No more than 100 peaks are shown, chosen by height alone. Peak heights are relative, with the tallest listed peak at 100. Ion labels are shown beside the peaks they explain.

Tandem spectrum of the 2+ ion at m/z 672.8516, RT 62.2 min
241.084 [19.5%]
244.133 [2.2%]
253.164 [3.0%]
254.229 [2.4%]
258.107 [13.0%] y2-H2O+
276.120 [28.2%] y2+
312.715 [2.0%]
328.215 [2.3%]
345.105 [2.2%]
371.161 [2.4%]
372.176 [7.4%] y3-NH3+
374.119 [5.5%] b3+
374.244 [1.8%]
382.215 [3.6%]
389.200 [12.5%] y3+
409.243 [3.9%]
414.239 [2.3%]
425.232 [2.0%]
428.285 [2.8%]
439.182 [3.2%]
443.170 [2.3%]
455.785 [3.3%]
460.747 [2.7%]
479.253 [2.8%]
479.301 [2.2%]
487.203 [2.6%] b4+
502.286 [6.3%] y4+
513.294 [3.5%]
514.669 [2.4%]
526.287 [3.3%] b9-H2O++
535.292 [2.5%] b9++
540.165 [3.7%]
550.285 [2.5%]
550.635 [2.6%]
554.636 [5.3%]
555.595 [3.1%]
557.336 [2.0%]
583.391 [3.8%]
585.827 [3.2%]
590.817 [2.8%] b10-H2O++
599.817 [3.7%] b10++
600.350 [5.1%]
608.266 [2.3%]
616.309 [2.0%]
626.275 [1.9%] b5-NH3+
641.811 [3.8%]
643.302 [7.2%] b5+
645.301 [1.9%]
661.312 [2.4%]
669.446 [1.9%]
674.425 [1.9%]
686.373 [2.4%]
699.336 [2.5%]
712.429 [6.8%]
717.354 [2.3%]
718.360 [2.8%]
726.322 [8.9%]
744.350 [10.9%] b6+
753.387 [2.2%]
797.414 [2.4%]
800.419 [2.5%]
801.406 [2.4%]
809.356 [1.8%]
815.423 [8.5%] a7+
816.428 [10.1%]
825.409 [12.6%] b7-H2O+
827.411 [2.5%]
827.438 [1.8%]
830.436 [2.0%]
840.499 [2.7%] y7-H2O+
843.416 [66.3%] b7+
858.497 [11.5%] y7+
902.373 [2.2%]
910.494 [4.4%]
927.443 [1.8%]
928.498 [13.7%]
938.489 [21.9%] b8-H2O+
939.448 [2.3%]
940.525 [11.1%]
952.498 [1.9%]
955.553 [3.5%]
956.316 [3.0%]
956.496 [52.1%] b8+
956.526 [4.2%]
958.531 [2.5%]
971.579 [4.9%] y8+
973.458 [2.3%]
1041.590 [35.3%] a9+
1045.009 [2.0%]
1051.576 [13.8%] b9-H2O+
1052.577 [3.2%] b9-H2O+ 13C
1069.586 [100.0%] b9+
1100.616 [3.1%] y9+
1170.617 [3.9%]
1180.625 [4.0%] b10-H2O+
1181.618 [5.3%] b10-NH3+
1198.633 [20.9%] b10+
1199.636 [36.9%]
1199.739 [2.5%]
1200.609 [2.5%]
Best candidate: EDELRTVLLEQ, probability 0.99
Modifications: none; Chemical formula: C57H97N15O22; Calculated monoisotopic mass: 1343.6933 Da; Error: -3.4 ppm; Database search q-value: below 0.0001; Taxon: Bos taurus; Neutral mass: 1343.689 Da; Order not fixed by the main ion series: E1-D2

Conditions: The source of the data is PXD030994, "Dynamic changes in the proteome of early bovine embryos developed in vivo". This one is from Bos taurus. Proteins were cut into peptides with trypsin. The measurements were made on timsTOF Pro.